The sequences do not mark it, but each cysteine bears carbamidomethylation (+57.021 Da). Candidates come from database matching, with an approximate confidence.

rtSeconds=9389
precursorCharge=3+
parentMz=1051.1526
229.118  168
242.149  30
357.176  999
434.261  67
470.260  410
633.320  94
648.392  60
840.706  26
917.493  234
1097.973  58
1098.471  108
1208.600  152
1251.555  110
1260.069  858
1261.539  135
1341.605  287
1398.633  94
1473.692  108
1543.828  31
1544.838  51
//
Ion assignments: {"b2": 229.118, "internal-LQ": 242.149, "b3": 357.176, "y4": 434.261, "b4": 470.260, "b5": 633.320, "y6": 648.392, "y9": 917.493, "y20++": 1097.973, "y20++ isotope": 1098.471, "y23-NH3++": 1251.555, "y23++": 1260.069, "y24++": 1341.605}
Candidate peptides:
1) DLQIYPQVSCDGQNHFTCAPGDTITVSK, probability 0.90
Calculated monoisotopic mass: 3150.4386 Da
Precursor error: -0.8 ppm
Share of listed intensity explained: 85%
Backbone bonds with an ion: 8 of 27
Measured neutral mass: 3150.436 Da
Residues the ladder does not order: D1-L2, P6-V8, S9-A19, P20-D22, T23-I24, T25-K28

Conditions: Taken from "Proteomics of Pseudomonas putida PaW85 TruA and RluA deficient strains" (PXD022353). Sample from Pseudomonas putida KT2440. Sample conditions: strain: PaW85 (KT2440 isogenic); material: whole cells; genotype: wild type; medium: M9 glucose + casamino acids; time: mid-log phase. Protein cleavage by trypsin. Data acquired on LTQ Orbitrap XL.